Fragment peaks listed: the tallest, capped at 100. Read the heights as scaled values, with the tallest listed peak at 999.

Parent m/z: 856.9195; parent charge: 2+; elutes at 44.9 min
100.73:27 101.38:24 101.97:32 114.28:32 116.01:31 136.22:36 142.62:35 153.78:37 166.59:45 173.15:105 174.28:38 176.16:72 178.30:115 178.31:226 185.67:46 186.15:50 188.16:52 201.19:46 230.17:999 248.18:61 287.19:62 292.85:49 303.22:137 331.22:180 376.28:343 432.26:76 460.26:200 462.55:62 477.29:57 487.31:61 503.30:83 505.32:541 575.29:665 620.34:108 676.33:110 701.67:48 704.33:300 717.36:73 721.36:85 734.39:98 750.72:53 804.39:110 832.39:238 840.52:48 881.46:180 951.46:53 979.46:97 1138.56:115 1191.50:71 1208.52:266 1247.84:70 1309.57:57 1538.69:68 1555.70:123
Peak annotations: 230.17 [cleaved tag], 575.29 [b3], 505.32 [y2], 376.28 [y1], 704.33 [b4], 1208.52 [b8], 832.39 [b5], 460.26 [b2], 331.22 [b1], 881.46 [y5], 303.22 [a1], 1138.56 [y7], 804.39 [a5], 676.33 [a4], 620.34 [y3], 734.39 [y4], 979.46 [b6], 432.26 [a2], 717.36 [y4-NH3], 1191.50 [b8-NH3], 487.31 [y2-H2O], 951.46 [a6]
Suggested sequence: [TMT6plex]-TEDEQFNDEK[TMT6plex]
Estimated confidence: firm, 99%
Lower-ranked matches: none close
Theoretical neutral mass: 1711.8307 Da; Matched intensity: 72%; Precursor neutral mass: 1711.824 Da

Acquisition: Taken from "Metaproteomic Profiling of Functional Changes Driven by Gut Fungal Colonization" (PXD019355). This one is from Mus musculus. Recorded for this sample: material: jejunal tissue. The protease used was trypsin. Fragmentation was carried out by HCD, with Orbitrap Fusion Lumos as the instrument.